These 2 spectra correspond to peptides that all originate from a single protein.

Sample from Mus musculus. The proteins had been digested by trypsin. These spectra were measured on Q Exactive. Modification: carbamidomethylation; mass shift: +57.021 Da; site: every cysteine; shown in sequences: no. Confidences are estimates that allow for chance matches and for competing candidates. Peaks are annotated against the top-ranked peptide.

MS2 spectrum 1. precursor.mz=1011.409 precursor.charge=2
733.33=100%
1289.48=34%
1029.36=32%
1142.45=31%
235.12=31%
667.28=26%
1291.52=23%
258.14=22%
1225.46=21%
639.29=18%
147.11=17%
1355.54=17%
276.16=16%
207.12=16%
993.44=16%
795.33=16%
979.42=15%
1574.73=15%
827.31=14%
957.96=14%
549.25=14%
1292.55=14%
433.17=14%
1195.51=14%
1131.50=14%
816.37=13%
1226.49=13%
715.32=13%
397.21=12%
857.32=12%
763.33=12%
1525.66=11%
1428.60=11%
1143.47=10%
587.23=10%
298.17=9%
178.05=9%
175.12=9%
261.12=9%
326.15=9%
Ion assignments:
  147.11 y1 +K
  276.16 y2 +E
  549.25 y5 +GSE
  733.33 y7 +PS
  993.44 y9 +LM(ox)
  1195.51 y11 +SD
  1355.54 y12 +C
  795.33 y14^2 +PH
  433.17 b4
  667.28 b6 +PH
  827.31 b7 +C
  1029.36 b9 +SD
  1142.45 b10 +L
  1289.48 b11 +M(ox)
  258.14 y2-18
  715.32 y7-18
  816.37 y8-64
  1131.50 y11-64
  1428.60 y13-64
  763.33 y14-64^2
  639.29 a6
  207.12 internal PH-28
  235.12 internal PH
  587.23 internal PSGSEE
Likeliest peptide: (pyro)-QSSFPHCSDLM(ox)PSGSEEK - confident, 99%

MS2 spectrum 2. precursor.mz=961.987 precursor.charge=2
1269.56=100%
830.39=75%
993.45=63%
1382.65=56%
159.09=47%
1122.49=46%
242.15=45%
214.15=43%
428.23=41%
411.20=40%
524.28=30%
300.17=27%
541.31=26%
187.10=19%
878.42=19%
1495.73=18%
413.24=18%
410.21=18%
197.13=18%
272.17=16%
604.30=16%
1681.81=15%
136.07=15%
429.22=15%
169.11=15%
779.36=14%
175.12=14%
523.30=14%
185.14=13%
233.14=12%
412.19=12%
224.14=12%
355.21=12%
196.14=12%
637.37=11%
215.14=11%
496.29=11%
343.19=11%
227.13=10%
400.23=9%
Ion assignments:
  175.12 y1 +R
  604.30 y6
  830.39 y8 +PE
  993.45 y9 +Y
  1122.49 y10 +E
  1269.56 y11 +F
  1382.65 y12 +L
  1495.73 y13 +L
  1681.81 y14 +W
  242.15 b2 +QI
  428.23 b3 +W
  541.31 b4 +L
  224.14 b2-18
  410.21 b3-18
  411.20 b3-17
  523.30 b4-18
  524.28 b4-17
  637.37 b5-17
  214.15 a2
  400.23 a3
  272.17 internal IW-28
  300.17 internal IW
  136.07 immonium Y
  159.09 immonium W
Likeliest peptide: QIWLLFEYPESSSPAR - confident, 99%

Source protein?
Potassium voltage-gated channel subfamily A member 4 (Kcna4, Q61423).

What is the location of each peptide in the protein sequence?
QSSFPHCSDLMPSGSEEK (99-116), QIWLLFEYPESSSPAR (293-308).

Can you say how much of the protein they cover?
The coverage comes to 34 of 654 residues, or 5%.